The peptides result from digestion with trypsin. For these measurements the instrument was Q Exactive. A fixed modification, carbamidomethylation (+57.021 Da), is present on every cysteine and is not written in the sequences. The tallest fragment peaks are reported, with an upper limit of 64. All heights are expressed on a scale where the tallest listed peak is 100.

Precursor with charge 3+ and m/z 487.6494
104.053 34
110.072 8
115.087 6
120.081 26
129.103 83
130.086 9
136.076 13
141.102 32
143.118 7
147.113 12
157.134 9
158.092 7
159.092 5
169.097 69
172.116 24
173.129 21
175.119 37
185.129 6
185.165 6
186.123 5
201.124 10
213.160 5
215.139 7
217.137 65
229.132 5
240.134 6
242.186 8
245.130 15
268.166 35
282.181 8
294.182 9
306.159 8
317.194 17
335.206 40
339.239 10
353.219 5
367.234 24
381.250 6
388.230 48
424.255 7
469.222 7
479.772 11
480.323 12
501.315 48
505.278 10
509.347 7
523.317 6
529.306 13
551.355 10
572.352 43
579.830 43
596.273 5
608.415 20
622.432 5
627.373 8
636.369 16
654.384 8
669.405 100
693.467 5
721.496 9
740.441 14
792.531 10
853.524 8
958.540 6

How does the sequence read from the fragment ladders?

Neutral mass 1459.926 Da (precursor m/z 487.6494, 3+).

We read the y series from the C-terminus, starting from water plus a proton (19.018):
y1 175.119: +156.101 = R
y3 317.194: +142.075 = a gap consistent with A + A
y4 388.230: +71.036 = A
y5 501.315: +113.085 = L/I
y6 572.352: +71.037 = A
y7 669.405: +97.053 = P
y8 740.441: +71.036 = A
y9 853.524: +113.083 = L/I
Remainder from the last y ion to MH+: 607.41 = a stretch of undetermined residues

b series read N-terminus first; origin at a proton (1.007):
b2 242.186: +241.179 = perhaps K + L/I (order unknown)
b3 339.239: +97.053 = P
b5 509.347: +170.108 = perhaps A + V, or G + L/I (order unknown)
b6 608.415: +99.068 = V
b7 721.496: +113.081 = L/I
b8 792.531: +71.035 = A

From these steps alone: [241.179 Da]P[170.108 Da]VLAPALA[142.075 Da]R. Any L could be I.

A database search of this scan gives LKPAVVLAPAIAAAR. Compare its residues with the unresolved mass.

Gap 241.179 -> LK (241.179)
Gap 170.108 -> AV (170.106)
Gap 142.075 -> AA (142.074)
Calculated mass 1459.924 Da; observed 1459.926 Da.

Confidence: 0.99
Annotated peaks: 175.119: y(1), 317.194: y(3), 388.230: y(4), 501.315: y(5), 572.352: y(6), 669.405: y(7), 335.206: y(7)++, 740.441: y(8), 853.524: y(9), 242.186: b(2), 339.239: b(3), 509.347: b(5), 608.415: b(6), 721.496: b(7), 792.531: b(8), 158.092: y(1)-NH3, 229.132: y(2)-NH3, 240.134: int APA, 268.166: int PAV, 282.181: int LAP, 353.219: int LAPA, 367.234: int PAVV, 381.250: int VLAP, 424.255: int PAIAA, 551.355: int PAVVLA